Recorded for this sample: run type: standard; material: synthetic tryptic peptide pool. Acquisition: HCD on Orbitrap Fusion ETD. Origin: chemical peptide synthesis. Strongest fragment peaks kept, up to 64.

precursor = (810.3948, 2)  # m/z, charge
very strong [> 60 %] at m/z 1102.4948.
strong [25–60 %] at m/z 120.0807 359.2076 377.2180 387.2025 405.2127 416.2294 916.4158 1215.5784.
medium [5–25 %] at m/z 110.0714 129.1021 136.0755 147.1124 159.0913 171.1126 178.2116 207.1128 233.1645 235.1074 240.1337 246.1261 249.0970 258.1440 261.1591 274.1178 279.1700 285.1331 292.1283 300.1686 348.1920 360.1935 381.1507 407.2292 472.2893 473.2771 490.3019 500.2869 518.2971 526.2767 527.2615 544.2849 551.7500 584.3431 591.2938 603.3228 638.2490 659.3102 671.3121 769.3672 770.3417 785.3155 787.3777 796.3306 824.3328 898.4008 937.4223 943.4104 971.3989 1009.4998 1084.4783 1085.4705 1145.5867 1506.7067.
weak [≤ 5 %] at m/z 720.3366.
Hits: {"IGSFIWEQDQHFL": "99%"}
Molecular formula: C77H106N18O21
Bonds covered: 11 of 12
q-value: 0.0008
Termini: one end was not made by the enzyme
Order taken from the database: F12-L13
Fragment assignments: 279.1700 y2 +FL, 416.2294 y3 +H, 544.2849 y4 +Q, 659.3102 y5 +D, 787.3777 y6 +Q, 916.4158 y7 +E, 1102.4948 y8 +W, 551.7500 y8²⁺, 1215.5784 y9 +I, 1506.7067 y12 +GSF, 171.1126 b2 +IG, 258.1440 b3 +S, 405.2127 b4 +F, 518.2971 b5 +I, 671.3121 b11²⁺, 261.1591 y2-H2O, 526.2767 y4-H2O, 527.2615 y4-NH3, 769.3672 y6-H2O, 770.3417 y6-NH3, 898.4008 y7-H2O, 1084.4783 y8-H2O, 1085.4705 y8-NH3, 240.1337 b3-H2O, 387.2025 b4-H2O, 500.2869 b5-H2O, 377.2180 a4, 490.3019 a5, 207.1128 internal SF-CO, 235.1074 internal SF, 274.1178 internal GSF-H2O, 285.1331 internal HF, 292.1283 internal GSF, 300.1686 internal IW, 348.1920 internal SFI, 381.1507 internal DQH, 110.0714 immonium H, 120.0807 immonium F, 159.0913 immonium W